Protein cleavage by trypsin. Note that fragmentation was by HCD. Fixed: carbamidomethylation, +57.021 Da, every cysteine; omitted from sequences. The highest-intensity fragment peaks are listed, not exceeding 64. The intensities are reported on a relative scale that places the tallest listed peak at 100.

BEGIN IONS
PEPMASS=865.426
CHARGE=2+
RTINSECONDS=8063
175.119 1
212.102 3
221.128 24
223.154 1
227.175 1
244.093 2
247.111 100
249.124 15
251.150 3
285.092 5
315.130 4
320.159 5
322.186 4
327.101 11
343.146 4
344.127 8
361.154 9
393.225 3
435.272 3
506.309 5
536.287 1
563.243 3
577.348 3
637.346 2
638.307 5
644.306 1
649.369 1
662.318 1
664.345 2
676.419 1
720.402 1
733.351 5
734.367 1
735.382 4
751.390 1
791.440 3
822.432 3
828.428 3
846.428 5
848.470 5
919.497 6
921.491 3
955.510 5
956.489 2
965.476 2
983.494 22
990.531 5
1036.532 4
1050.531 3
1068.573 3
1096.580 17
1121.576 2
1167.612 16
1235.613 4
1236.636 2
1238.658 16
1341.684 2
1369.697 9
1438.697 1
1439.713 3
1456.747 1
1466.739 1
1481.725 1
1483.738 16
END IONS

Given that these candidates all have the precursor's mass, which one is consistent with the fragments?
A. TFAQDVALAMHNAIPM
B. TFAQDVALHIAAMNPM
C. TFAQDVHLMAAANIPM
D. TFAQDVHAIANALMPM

The answer is B. Matched fragment ions of the b and y series: 10 for A, 15 for B, 8 for C and 9 for D.

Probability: 0.99
Peak identities:
247.11	y2
221.13	a2
983.49	b9
1096.58	b10
1238.66	b12
1483.74	b14
1167.61	b11
249.12	b2
361.15	y3
1369.70	b13
344.13	y3-NH3
846.43	b8
733.35	b7
320.16	b3
322.19	internal ALH
343.15	y3-H2O
315.13	internal AQD
435.27	internal ALHI
828.43	b8-H2O
212.10	internal NP
563.24	b5
393.23	internal HIAA
251.15	internal LH
965.48	b9-H2O
244.09	internal QD
662.32	b6
644.31	b6-H2O
223.15	internal LH-CO
1481.73	y14